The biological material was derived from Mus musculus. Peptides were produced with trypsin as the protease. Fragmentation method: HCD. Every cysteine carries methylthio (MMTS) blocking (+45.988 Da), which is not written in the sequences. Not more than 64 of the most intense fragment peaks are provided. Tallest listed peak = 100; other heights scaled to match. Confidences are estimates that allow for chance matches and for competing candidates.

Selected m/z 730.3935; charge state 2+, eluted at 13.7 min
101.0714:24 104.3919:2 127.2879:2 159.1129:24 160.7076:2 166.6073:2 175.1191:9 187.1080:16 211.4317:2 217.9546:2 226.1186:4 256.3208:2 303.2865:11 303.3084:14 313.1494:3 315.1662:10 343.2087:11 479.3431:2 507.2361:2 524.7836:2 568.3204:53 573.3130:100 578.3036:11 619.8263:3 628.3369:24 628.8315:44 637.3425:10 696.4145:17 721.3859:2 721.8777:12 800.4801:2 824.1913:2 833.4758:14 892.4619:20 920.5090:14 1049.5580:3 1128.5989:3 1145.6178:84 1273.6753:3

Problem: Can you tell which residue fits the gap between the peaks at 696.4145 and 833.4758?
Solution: Observed difference: 137.0613. Matching residue: histidine (H). Residue mass: 137.0589.

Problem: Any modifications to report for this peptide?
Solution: Nope.

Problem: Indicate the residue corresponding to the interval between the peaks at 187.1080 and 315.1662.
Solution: The gap comes to 128.0582. The residue that fits is glutamine (Q), residue mass 128.0586.

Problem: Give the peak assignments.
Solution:
175.12 y1
343.21 y3
568.32 y5
696.41 y6
833.48 y7
920.51 y8
524.78 y9^2+
1145.62 y10
573.31 y10^2+
1273.68 y11
637.34 y11^2+
187.11 b2
315.17 b3
892.46 b8
1128.60 y10-NH3
628.34 y11-H2O^2+
628.83 y11-NH3^2+
159.11 a2
721.39 precursor-H2O^2+
721.88 precursor-NH3^2+
226.12 internal QP
313.15 internal PQS
578.30 internal PQSHK
101.07 Imm-Q

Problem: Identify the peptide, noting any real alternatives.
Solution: {"SVQPQSHKPQPAR": "99%"}

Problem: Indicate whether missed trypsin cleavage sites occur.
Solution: It has none.

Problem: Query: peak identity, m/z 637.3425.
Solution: m/z 637.3425: y11^2+, the last 11 residues (QPQSHKPQPAR), charge 2+.

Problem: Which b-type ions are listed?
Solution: b2, b3 and b8.